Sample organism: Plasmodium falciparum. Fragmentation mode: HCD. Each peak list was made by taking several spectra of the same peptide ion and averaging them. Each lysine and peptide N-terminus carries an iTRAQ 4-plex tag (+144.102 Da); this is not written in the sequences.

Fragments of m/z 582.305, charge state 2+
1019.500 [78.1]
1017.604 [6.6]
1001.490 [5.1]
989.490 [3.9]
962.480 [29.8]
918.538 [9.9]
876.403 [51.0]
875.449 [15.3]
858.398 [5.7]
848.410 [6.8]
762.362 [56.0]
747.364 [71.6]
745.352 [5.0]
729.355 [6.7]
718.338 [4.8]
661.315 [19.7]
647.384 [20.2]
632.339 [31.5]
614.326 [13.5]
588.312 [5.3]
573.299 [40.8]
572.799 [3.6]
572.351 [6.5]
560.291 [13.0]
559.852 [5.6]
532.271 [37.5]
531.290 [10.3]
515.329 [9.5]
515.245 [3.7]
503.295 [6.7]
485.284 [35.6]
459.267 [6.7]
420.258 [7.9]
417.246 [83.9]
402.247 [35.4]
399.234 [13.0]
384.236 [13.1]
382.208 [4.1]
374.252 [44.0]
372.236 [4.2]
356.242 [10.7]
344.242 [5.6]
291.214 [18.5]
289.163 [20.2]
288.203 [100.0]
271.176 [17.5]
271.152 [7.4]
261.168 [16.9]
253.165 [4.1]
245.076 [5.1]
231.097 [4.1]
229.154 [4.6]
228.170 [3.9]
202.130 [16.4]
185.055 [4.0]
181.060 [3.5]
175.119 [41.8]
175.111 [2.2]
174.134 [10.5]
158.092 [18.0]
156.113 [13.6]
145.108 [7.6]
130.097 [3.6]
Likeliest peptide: GSITEDELR
Probability correct: 0.99
Molecular formula: C45[13C]3H82N13[15N]O19
Monoisotopic mass: 1162.5952 Da
Backbone bonds with an ion: 8 of 8
Protein match: Surface protein P113 (P113, Q8ILP3)
Position in protein: 503-511
Annotation:
145.108: whole tag
158.092: y1-17
174.134: a1
175.119: y1
202.130: b1
231.097: int(TE)
245.076: int(ED)
261.168: a2
271.152: b2-18
271.176: y2-17
288.203: y2
289.163: b2
374.252: a3
384.236: b3-18
399.234: y3-18
402.247: b3
417.246: y3
485.284: b4-18
503.295: b4
515.245: y4-17
532.271: y4
573.299: precursor-18^2
614.326: b5-18
632.339: b5
661.315: y5
729.355: b6-18
747.364: b6
762.362: y6
848.410: a7
858.398: b7-18
875.449: y7
876.403: b7
962.480: y8
989.490: b8